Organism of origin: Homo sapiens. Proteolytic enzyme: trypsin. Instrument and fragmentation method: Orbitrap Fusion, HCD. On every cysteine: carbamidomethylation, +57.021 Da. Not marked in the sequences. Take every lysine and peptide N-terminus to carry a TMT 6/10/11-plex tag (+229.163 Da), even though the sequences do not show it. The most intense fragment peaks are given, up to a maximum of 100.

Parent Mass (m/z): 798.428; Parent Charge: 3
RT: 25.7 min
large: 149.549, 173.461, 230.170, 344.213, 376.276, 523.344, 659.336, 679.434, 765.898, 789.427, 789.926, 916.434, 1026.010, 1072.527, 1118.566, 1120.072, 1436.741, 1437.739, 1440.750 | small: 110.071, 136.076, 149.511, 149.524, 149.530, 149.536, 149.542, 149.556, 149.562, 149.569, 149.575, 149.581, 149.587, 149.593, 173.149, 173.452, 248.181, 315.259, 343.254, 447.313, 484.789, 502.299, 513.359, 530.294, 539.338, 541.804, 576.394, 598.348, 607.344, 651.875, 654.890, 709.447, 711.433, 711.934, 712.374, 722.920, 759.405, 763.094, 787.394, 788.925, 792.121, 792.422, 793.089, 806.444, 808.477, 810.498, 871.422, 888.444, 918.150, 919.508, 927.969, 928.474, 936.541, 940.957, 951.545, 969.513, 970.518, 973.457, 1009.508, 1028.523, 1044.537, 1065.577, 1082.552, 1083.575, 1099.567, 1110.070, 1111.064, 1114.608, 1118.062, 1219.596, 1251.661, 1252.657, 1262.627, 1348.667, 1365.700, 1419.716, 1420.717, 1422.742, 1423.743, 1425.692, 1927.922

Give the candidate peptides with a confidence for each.
1) LGLPSRDYYECTGIYK 0.99

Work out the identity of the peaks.
| m/z | ion |
|---|---|
| 376.28 | y1 |
| 539.34 | y2 |
| 709.45 | y4 |
| 810.50 | y5 |
| 970.52 | y6 |
| 1099.57 | y7 |
| 1262.63 | y8 |
| 1425.69 | y9 |
| 940.96 | y13²⁺ |
| 1026.01 | y15²⁺ |
| 343.25 | b1 |
| 513.36 | b3 |
| 484.79 | b7²⁺ |
| 1423.74 | b10 |
| 712.37 | b10²⁺ |
| 871.42 | b13²⁺ |
| 927.97 | b14²⁺ |
| 1009.51 | b15²⁺ |
| 679.43 | b5-H2O |
| 951.55 | b7-NH3 |
| 1114.61 | b8-NH3 |
| 315.26 | a1 |
| 792.42 | p-H2O³⁺ |
| 136.08 | imm Y |
| 230.17 | intact tag |
| 928.47 | b14²⁺ isotope |
Likely interfering peptide: NWEQEGVFK, charge 2, m/z 797.94; its peaks: y2 523.34, b2 530.29, b3 659.34, b4 787.39, y5 808.48, b5 916.43, y6 936.54, b6 973.46, y7 1065.58, b7 1072.53, b8 1219.60, y8 1251.66